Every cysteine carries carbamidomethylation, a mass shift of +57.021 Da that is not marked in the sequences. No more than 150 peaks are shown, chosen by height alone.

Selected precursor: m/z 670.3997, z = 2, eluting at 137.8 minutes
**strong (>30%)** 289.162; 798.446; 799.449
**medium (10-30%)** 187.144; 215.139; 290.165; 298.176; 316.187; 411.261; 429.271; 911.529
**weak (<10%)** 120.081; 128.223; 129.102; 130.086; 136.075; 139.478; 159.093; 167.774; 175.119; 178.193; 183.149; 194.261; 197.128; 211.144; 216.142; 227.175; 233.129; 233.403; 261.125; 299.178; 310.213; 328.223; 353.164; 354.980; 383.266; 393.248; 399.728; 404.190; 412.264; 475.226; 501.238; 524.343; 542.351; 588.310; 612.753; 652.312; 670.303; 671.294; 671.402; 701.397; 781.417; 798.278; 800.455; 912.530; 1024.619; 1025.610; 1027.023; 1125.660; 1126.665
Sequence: TLTIHKASEVLK
Confidence in the match: 0.60
Alternative assignments: TTLIHKASEVLK, probability 0.10
Observed mass: 1338.785 Da
Fragment annotation (first sequence):
- y8, 911.529
- y9, 1024.619
- y10, 1125.660
- b2, 215.139
- b3, 316.187
- b4, 429.271
- y1-H2O, 129.102
- y1-NH3, 130.086
- b2-H2O, 197.128
- b3-H2O, 298.176
- b4-H2O, 411.261
- a2, 187.144
- int(LTI-H2O), 310.213
- int(LTI), 328.223
- b2 M+1, 216.142
- b3-H2O M+1, 299.178
- b4-H2O M+1, 412.264
- y8 M+1, 912.530
- y10 M+1, 1126.665

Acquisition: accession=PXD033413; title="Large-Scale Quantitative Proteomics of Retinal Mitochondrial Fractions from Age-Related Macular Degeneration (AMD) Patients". Sample origin: Homo sapiens. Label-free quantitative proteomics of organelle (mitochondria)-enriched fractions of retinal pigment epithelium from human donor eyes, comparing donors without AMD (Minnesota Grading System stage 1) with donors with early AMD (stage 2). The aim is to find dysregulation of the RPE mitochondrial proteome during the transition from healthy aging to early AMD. Sample details: material: retinal pigment epithelium, organelle-enriched fraction; clinical group: early AMD (Minnesota Grading System stage 2). Digestion: trypsin. Mass spectrometer: Orbitrap Fusion Lumos.